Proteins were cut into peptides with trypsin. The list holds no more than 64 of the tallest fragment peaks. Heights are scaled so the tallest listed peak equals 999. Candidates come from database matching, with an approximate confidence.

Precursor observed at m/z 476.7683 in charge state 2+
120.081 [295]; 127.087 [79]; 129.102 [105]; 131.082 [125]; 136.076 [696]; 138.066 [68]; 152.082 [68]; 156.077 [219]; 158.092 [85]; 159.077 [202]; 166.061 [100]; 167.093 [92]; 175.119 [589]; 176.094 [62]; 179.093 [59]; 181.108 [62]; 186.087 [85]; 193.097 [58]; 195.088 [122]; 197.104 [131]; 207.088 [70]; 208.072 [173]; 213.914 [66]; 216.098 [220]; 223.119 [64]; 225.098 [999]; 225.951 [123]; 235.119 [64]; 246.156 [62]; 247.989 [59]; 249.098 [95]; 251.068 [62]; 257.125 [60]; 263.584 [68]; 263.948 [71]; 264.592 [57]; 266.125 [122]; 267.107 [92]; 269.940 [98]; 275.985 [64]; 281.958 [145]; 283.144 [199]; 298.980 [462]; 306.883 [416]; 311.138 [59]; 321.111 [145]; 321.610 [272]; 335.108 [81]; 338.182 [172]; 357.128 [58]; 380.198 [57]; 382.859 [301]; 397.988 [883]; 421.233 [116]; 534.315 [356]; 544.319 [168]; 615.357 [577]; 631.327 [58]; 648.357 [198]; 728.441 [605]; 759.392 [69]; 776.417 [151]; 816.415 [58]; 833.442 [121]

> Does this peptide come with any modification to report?
No, none to report.

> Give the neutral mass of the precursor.
951.522 Da, where the mass equals 2 times (m/z − 1.00728).

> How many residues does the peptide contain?
It contains 9 residues.

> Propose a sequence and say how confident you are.
SHLAGQIAR (very high, 98%)

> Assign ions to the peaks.
y(1)-NH3 (158.092), y(1) (175.119), a(2) (197.104), b(2)-H2O (207.088), b(2) (225.098), y(2) (246.156), AGQ internal (257.125), b(3) (338.182), y(5) (544.319), y(6) (615.357), y(7) (728.441)

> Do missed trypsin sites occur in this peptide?
The peptide contains none.